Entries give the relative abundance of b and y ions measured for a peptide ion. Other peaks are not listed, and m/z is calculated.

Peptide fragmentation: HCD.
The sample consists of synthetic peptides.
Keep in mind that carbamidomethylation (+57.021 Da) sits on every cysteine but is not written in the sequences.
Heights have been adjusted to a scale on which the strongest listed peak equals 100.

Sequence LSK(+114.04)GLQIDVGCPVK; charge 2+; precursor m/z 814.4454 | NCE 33
```text
147.113 / 29 <y1>
201.123 / 7 <b2>
246.181 / 8 <y2>
343.234 / 81 <y3>
443.261 / 30 <b3>
500.283 / 14 <b4>
503.265 / 21 <y4>
560.286 / 58 <y5>
613.367 / 10 <b5>
659.354 / 58 <y6>
714.387 / 23 <y12^2>
741.425 / 9 <b6>
757.903 / 9 <y13^2>
774.381 / 70 <y7>
854.509 / 6 <b7>
887.466 / 60 <y8>
1015.524 / 64 <y9>
1128.608 / 36 <y10>
1185.630 / 100 <y11>
```

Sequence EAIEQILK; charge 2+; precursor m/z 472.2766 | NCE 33
```text
147.113 / 38 <y1>
201.087 / 16 <b2>
260.197 / 33 <y2>
314.171 / 2 <b3>
372.237 / 6 <y6^2>
373.281 / 19 <y3>
501.340 / 32 <y4>
630.382 / 100 <y5>
743.466 / 38 <y6>
814.503 / 7 <y7>
```

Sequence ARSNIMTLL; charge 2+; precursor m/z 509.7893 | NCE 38
```text
132.102 / 33 <y1>
228.146 / 6 <b2>
245.186 / 26 <y2>
387.700 / 7 <b7^2>
429.220 / 49 <b4>
542.305 / 100 <b5>
673.345 / 53 <b6>
774.393 / 76 <b7>
887.477 / 13 <b8>
```

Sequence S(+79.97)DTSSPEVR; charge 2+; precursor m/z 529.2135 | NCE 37
```text
175.119 / 30 <y1>
250.645 / 14 <y4^2>
274.187 / 20 <y2>
283.033 / 3 <b2>
384.080 / 3 <b3>
403.230 / 6 <y3>
500.283 / 100 <y4>
587.315 / 62 <y5>
674.347 / 42 <y6>
775.394 / 8 <y7>
```

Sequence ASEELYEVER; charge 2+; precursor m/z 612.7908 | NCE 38
```text
159.076 / 15 <b2>
175.119 / 34 <y1>
288.119 / 7 <b3>
304.162 / 12 <y2>
403.230 / 29 <y3>
417.162 / 7 <b4>
532.273 / 43 <y4>
695.336 / 100 <y5>
808.420 / 58 <y6>
937.463 / 38 <y7>
1066.505 / 17 <y8>
1153.537 / 4 <y9>
```

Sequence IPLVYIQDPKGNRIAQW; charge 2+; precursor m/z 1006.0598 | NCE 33
```text
211.144 / 43 <b2>
324.228 / 24 <b3>
423.297 / 19 <b4>
535.299 / 4 <y9^2>
586.360 / 20 <b5>
656.841 / 1 <y11^2>
673.378 / 2 <y5>
699.444 / 5 <b6>
713.383 / 3 <y12^2>
787.421 / 2 <y6>
794.915 / 7 <y13^2>
827.503 / 2 <b7>
844.442 / 13 <y7>
900.991 / 2 <y15^2>
904.015 / 1 <b16^2>
942.529 / 7 <b8>
949.518 / 15 <y16^2>
972.537 / 2 <y8>
1069.590 / 100 <y9>
1184.617 / 13 <y10>
1312.676 / 19 <y11>
1425.760 / 15 <y12>
1588.823 / 19 <y13>
1687.891 / 4 <y14>
1800.976 / 3 <y15>
```

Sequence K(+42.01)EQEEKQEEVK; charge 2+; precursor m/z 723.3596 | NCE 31
```text
147.113 / 66 <y1>
246.181 / 87 <y2>
300.155 / 100 <b2>
375.224 / 10 <y3>
428.214 / 61 <b3>
504.266 / 22 <y4>
557.257 / 40 <b4>
573.786 / 36 <y9^2>
600.773 / 48 <b9^2>
632.325 / 17 <y5>
638.307 / 41 <y10^2>
686.299 / 43 <b5>
760.420 / 49 <y6>
889.463 / 19 <y7>
1018.505 / 62 <y8>
1071.495 / 14 <b8>
1146.564 / 74 <y9>
1200.538 / 62 <b9>
1275.606 / 21 <y10>
1299.606 / 19 <b10>
```

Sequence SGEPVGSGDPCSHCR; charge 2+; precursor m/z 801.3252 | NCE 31
```text
145.061 / 3 <b2>
175.119 / 2 <y1>
274.103 / 10 <b3>
335.150 / 8 <y2>
371.156 / 12 <b4>
470.225 / 10 <b5>
472.209 / 2 <y3>
559.241 / 4 <y4>
566.717 / 16 <y10^2>
614.278 / 3 <b7>
616.251 / 4 <y11^2>
664.777 / 100 <y12^2>
729.298 / 2 <y13^2>
786.326 / 3 <b9>
816.324 / 88 <y6>
931.351 / 3 <y7>
988.372 / 13 <y8>
1075.404 / 14 <y9>
1132.426 / 46 <y10>
1231.494 / 11 <y11>
1328.547 / 8 <y12>
```